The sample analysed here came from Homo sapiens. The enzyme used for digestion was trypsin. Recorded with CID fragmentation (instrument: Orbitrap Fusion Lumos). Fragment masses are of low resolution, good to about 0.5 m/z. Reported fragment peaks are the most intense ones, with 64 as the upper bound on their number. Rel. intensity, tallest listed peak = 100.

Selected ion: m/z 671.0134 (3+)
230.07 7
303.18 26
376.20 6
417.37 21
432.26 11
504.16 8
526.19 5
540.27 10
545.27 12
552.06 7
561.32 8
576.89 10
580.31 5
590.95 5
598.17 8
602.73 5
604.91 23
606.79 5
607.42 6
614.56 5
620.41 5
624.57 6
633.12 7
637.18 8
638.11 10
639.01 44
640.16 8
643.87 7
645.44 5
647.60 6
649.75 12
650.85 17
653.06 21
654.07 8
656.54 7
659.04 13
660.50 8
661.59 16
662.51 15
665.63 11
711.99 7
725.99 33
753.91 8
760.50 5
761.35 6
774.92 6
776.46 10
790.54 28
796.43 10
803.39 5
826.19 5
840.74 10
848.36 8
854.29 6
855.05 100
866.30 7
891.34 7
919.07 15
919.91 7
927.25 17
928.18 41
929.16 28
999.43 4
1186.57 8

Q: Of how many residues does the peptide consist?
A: 12 residues in total.

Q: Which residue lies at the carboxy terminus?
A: Arginine, i.e. R.

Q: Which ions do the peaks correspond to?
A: 303.18 = y2; 432.26 = y3; 540.27 = b5²⁺; 561.32 = y4; 604.91 = b6²⁺; 661.59 = b7²⁺; 725.99 = b8²⁺; 760.50 = y10²⁺; 790.54 = b9²⁺; 803.39 = y6; 826.19 = y11²⁺; 855.05 = b10²⁺; 919.07 = b11²⁺

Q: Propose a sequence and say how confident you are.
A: (tmt)-MMTK(tmt)EELEEEQR
Confidence: 99%
Lower-ranked matches: none found

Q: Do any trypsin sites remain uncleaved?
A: Cleavage was missed after K4, for a total of 1.

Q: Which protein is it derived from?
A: Matrix-remodeling-associated protein 7 (MXRA7, P84157), residues 156 to 167.